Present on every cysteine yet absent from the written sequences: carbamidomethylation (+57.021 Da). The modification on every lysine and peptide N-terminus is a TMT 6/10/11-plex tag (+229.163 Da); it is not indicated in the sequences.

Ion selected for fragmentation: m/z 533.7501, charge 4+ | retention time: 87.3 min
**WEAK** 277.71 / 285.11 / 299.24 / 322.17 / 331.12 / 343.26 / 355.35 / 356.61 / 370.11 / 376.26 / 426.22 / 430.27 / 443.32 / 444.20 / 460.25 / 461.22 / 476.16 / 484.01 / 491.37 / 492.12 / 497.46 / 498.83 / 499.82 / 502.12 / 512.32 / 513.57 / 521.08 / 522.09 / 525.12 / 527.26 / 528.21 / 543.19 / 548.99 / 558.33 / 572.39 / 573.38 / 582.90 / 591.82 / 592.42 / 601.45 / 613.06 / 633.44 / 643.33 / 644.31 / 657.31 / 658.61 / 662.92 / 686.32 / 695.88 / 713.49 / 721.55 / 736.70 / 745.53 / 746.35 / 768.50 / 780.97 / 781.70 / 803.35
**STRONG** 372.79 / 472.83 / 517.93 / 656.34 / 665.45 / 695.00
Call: LTQACM(ox)EGHDFHEGVR
Reliability: very high
Modified residues: oxidation on M6
Calculated mass: 2130.9778 Da
Error: -3.0 ppm
Bond coverage: 12 of 15
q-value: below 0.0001
From protein: 3-hydroxyisobutyryl-CoA hydrolase, mitochondrial (Hibch, Q5XIE6)
Location: 331-346
Observed mass: 2130.971 Da
Assignments:
331.12,y3
460.25,y4
372.79,y6++
430.27,y7++
498.83,y8++
527.26,y9++
591.82,y10++
665.45,y11++
745.53,y12++
497.46,y12+++
780.97,y13++
521.08,y13+++
343.26,b1
444.20,b2
572.39,b3
643.33,b4
803.35,b5
695.00,b10++
582.90,y10-H2O++
656.34,y11-H2O++
426.22,b2-H2O
573.38,b3 13C
644.31,b4 13C

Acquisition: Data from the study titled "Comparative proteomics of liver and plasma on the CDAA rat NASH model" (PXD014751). The sample was taken from Rattus norvegicus. Sample details: strain: Han Wistar (RjHan:WI); time: 12 weeks on diet; diet: CDAA and CSAA animals mixed in one TMT plex. Protease for the digest: trypsin. Mass spectrometer: Orbitrap Fusion Lumos. Fragmentation method: CID. Fragment tolerance: 0.5 m/z.